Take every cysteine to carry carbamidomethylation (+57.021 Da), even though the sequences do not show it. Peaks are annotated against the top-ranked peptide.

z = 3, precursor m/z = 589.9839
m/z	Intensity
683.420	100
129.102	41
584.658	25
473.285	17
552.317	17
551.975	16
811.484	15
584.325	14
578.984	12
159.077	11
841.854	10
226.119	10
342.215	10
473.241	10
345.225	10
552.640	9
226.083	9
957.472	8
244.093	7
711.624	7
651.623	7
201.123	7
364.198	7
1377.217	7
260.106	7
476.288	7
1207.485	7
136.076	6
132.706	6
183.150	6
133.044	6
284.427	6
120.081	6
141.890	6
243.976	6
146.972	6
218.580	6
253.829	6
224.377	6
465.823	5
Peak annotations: y3 +VAR = 345.225, y4 +Q = 473.285, y6 +PL = 683.420, y6²⁺ = 342.215, y7 +Q = 811.484, b4 = 473.241, b8 = 957.472, b2-H2O = 226.119
Match: DKQTLQNEQPLQVAR
Assignment confidence: 90%
Next best: none in contention
Molecular formula: C74H126N24O26 | Mass error: +1.3 ppm | Share of listed intensity explained: 37% | Backbone bonds with an ion: 5 of 14 | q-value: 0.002 | Taxon: Trichoplusia ni | Peptide ends: one end was not made by the enzyme | Residues the ladder does not order: D1-T4, L5-E8, P10-L11, V13-R15

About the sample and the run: The material is from Trichoplusia ni. Conditions of this sample: strain: High Five cells; material: purified recombinant human UBR4/KCMF1/CALM1 complex with copurified insect proteins; extract: HisTrap affinity and size-exclusion purification. Proteins were proteolysed with Asp-N. How were the spectra acquired? On Orbitrap Exploris 480, using HCD.